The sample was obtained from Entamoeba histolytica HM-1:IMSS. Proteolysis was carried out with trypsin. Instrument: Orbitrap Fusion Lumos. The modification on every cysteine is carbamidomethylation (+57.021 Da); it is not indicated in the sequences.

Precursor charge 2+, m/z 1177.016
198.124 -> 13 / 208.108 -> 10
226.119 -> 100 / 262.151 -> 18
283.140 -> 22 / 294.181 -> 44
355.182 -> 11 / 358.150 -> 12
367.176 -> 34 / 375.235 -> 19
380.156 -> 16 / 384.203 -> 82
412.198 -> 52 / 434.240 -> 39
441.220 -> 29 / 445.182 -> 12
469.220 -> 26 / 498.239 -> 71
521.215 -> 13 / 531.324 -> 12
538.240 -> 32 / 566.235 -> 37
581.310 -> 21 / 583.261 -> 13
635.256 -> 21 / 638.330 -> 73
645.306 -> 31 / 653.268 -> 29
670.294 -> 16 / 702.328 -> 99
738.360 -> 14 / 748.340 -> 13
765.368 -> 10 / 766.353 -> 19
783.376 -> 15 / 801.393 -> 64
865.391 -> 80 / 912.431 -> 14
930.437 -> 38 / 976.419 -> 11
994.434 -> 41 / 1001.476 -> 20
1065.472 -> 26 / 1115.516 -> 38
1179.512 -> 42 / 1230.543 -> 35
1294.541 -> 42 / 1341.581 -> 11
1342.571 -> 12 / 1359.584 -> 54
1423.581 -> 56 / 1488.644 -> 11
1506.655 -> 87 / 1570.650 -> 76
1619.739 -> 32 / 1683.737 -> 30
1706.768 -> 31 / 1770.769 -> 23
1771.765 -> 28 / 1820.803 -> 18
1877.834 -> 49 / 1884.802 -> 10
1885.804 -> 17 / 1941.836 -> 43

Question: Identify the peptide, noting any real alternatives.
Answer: {"GPAWGNSLFEDNAEYGFGM(+15.99)FK": 0.99}

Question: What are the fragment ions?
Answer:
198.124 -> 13 [a3] / 208.108 -> 10 [b3-H2O]
226.119 -> 100 [b3] / 262.151 -> 18 [?]
283.140 -> 22 [?] / 294.181 -> 44 [y2]
355.182 -> 11 [?] / 358.150 -> 12 [int(WGN)]
367.176 -> 34 [?] / 375.235 -> 19 [?]
380.156 -> 16 [?] / 384.203 -> 82 [a4]
412.198 -> 52 [b4] / 434.240 -> 39 [y4-CH4SO]
441.220 -> 29 [y3] / 445.182 -> 12 [int(WGNS)]
469.220 -> 26 [b5] / 498.239 -> 71 [y4]
521.215 -> 13 [?] / 531.324 -> 12 [?]
538.240 -> 32 [?] / 566.235 -> 37 [b6-NH3]
581.310 -> 21 [y5-CH4SO] / 583.261 -> 13 [b6]
635.256 -> 21 [?] / 638.330 -> 73 [y6-CH4SO]
645.306 -> 31 [y5] / 653.268 -> 29 [b7-NH3]
670.294 -> 16 [b7] / 702.328 -> 99 [y6]
738.360 -> 14 [?] / 748.340 -> 13 [?]
765.368 -> 10 [b8-H2O] / 766.353 -> 19 [b8-NH3]
783.376 -> 15 [b8] / 801.393 -> 64 [y7-CH4SO]
865.391 -> 80 [y7] / 912.431 -> 14 [b9-H2O]
930.437 -> 38 [y8-CH4SO] / 976.419 -> 11 [y8-H2O]
994.434 -> 41 [y8] / 1001.476 -> 20 [y9-CH4SO]
1065.472 -> 26 [y9] / 1115.516 -> 38 [y10-CH4SO]
1179.512 -> 42 [y10] / 1230.543 -> 35 [y11-CH4SO]
1294.541 -> 42 [y11] / 1341.581 -> 11 [b13-H2O]
1342.571 -> 12 [b13-NH3] / 1359.584 -> 54 [y12-CH4SO]
1423.581 -> 56 [y12] / 1488.644 -> 11 [b14]
1506.655 -> 87 [y13-CH4SO] / 1570.650 -> 76 [y13]
1619.739 -> 32 [y14-CH4SO] / 1683.737 -> 30 [y14]
1706.768 -> 31 [y15-CH4SO] / 1770.769 -> 23 [y15]
1771.765 -> 28 [y15 M+1] / 1820.803 -> 18 [y16-CH4SO]
1877.834 -> 49 [y17-CH4SO] / 1884.802 -> 10 [y16]
1885.804 -> 17 [y16 M+1] / 1941.836 -> 43 [y17]

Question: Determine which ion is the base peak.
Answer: The identity of the m/z 226.119 peak is b3: the first 3 residues (GPA), charge 1+.